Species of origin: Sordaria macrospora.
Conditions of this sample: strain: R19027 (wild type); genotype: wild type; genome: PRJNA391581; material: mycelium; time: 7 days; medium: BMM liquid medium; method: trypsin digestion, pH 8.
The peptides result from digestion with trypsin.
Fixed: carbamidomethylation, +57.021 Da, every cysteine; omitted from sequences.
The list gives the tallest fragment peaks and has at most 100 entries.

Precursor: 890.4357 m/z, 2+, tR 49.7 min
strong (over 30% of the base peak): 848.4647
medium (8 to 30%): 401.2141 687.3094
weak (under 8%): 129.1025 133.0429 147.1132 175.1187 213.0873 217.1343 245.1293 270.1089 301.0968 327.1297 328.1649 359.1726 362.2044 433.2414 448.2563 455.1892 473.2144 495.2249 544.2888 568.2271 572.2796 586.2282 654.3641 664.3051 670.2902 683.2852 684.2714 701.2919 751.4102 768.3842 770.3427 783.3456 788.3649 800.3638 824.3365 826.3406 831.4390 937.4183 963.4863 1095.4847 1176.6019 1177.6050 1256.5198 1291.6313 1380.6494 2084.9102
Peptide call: GSTPFNNVDPPPGVPER [probable]
Modifications: none | Molecular formula: C78H118N22O26 | Precursor error: -1.1 ppm | Share of listed intensity explained: 73% | Backbone bonds with an ion: 7 of 16 | Protein match: 7alpha-cephem-methoxylase P8 chain (SMACR_02342, A0A8S8ZXA4) | Location: 34-50 | Precursor neutral mass: 1778.857 Da | Order not shown by the fragments: G1-N6, N7-V8, P12-V14, P15-E16
Peak assignments: 175.12 y1, 213.09 internal-DP, 217.13 internal-PF-CO, 245.13 internal-PF, 359.17 internal-PFN, 401.21 y3, 448.26 internal-PPPGV, 473.21 internal-PFNN, 572.28 internal-PFNNV, 654.36 y6, 687.31 internal-PFNNVD, 701.29 b7-NH3, 751.41 y7, 800.36 b8-NH3, 831.44 y8-NH3, 848.46 y8, 963.49 y9, 1176.60 y11, 1177.61 y11 M+1